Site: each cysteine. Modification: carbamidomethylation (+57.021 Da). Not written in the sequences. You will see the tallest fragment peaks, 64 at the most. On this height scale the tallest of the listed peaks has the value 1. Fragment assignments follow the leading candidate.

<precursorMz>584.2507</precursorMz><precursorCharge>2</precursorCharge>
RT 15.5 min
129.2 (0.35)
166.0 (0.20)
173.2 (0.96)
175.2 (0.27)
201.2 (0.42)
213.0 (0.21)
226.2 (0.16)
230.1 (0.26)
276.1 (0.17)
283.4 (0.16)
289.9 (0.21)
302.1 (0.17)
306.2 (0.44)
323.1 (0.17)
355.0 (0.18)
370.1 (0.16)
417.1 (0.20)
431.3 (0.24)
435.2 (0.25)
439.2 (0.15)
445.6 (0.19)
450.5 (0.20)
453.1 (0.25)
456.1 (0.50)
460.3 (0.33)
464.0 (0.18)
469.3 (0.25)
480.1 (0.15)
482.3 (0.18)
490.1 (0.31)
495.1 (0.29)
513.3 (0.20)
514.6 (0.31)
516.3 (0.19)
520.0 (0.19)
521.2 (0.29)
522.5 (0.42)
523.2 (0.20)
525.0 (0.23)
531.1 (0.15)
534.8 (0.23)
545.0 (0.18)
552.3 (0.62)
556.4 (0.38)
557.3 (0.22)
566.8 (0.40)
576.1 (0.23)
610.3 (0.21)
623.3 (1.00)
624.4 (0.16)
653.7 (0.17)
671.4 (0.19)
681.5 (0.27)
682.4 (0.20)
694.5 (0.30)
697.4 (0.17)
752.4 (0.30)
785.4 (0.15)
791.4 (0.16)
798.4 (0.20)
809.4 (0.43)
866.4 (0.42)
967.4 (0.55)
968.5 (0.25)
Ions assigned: 175.2 (y1 +R), 306.2 (y2 +M), 435.2 (y3 +E), 522.5 (y4 +S), 623.3 (y5 +T), 694.5 (y6 +A), 809.4 (y7 +D), 469.3 (y8++ +Q), 520.0 (y9++ +T), 213.0 (b2-H2O), 456.1 (b4-H2O), 624.4 (y5 M+1)
Leading candidate: ETQDATSEMR
Certainty: 0.99
Close rivals: none in contention
Modifications: none; Theoretical neutral mass: 1166.4874 Da; Precursor mass error: -0.4 ppm; Matched intensity: 25%; Backbone bonds with an ion: 9 of 9; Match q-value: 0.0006; Observed mass: 1166.487 Da; Residues the ladder does not order: none

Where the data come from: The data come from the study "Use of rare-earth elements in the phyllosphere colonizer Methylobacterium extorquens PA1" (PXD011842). The origin of the sample is Methylorubrum extorquens PA1. Protein cleavage by trypsin. The measurements used Orbitrap Fusion as the mass spectrometer and HCD for fragmentation. Low-resolution MS/MS; allow 0.5 m/z on fragment masses.